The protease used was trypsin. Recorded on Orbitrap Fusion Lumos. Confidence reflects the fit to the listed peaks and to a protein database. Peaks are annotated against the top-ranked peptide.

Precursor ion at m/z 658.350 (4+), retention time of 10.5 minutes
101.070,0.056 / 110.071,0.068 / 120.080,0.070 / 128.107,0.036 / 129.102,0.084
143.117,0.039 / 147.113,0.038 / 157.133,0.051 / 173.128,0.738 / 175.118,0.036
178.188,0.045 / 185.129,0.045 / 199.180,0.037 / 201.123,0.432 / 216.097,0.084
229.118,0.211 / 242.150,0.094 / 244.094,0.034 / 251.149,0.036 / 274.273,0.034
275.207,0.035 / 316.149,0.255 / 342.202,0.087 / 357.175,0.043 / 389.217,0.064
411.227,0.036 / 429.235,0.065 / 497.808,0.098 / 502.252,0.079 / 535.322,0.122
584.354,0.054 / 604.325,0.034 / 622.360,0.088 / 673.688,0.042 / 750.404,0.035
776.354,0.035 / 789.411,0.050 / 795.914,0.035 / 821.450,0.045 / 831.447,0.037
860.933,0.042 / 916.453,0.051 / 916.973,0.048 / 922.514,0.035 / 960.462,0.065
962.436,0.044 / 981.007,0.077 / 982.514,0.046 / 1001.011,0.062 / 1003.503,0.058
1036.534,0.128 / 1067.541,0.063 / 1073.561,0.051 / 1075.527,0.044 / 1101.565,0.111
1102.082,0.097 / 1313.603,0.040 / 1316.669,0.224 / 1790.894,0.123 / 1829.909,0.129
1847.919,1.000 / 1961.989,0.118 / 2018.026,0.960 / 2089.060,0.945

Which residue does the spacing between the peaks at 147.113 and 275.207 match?
Observed difference: 128.094. Matching residue: lysine (K). Residue mass: 128.095.

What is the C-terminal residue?
The residue is lysine (K).

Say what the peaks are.
147.113 y1
275.207 y2
535.322 y4
622.360 y5
750.404 y6
821.450 y7
411.227 y7(2+)
1036.534 y9
795.914 y14(2+)
1790.894 y16
1847.919 y17
981.007 y18(2+)
2018.026 y19
2089.060 y20
1101.565 y21(2+)
201.123 b2
316.149 b3
429.235 b4
129.102 y1-H2O
1829.909 y17-H2O
1001.011 y19-NH3(2+)
789.411 b16-NH3(2+)
173.128 a2
157.133 internal LA-CO
185.129 internal LA
216.097 internal NT
229.118 internal DL
242.150 internal LAG
342.202 internal DLL
389.217 internal PYK
101.070 Imm-Q

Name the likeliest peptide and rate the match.
TVDLLAGLGAERPETANTAQSPYKK
Chance of being right: 0.99